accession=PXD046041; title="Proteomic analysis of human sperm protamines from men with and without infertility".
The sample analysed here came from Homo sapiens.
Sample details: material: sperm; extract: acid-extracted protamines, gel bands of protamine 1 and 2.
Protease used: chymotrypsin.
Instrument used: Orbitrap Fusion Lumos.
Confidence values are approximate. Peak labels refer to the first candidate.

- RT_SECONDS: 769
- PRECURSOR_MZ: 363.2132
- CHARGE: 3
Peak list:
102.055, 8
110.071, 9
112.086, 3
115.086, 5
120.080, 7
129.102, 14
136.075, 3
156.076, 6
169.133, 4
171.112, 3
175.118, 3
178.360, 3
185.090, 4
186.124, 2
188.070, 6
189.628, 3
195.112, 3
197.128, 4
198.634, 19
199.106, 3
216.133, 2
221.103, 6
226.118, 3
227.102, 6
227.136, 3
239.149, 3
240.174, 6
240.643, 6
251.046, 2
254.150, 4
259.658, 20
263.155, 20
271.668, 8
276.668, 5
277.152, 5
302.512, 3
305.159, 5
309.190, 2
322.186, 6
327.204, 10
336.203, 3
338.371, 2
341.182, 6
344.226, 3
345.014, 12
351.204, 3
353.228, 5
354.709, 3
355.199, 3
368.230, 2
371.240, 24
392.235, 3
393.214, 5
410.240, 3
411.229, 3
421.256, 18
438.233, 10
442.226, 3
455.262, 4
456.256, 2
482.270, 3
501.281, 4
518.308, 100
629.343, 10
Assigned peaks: 322.186 is y2 +RF; 421.256 is y3 +V; 518.308 is y4 +P; 259.658 is y4²⁺; 129.102 is b2²⁺ +KK; 344.226 is b3 +S; 305.159 is y2-NH3; 501.281 is y4-NH3; 629.343 is y5-H2O; 327.204 is b3-NH3; 277.152 is b5-NH3²⁺; 169.133 is internal-PV-CO; 185.090 is internal-SP; 197.128 is internal-PV; 199.106 is internal-PE-CO; 216.133 is internal-KS; 227.102 is internal-PE; 353.228 is internal-PVR; 442.226 is internal-KSPE; 482.270 is internal-EPVR; 102.055 is E immonium; 112.086 is R-NH3 immonium; 120.080 is F immonium
Best hit: KKSPEPVRF
Match confidence: 80%
Lower-ranked matches: PVASSKPVRF [20%]
More than one sequence is compatible with the scan.
Observed mass: 1086.618 Da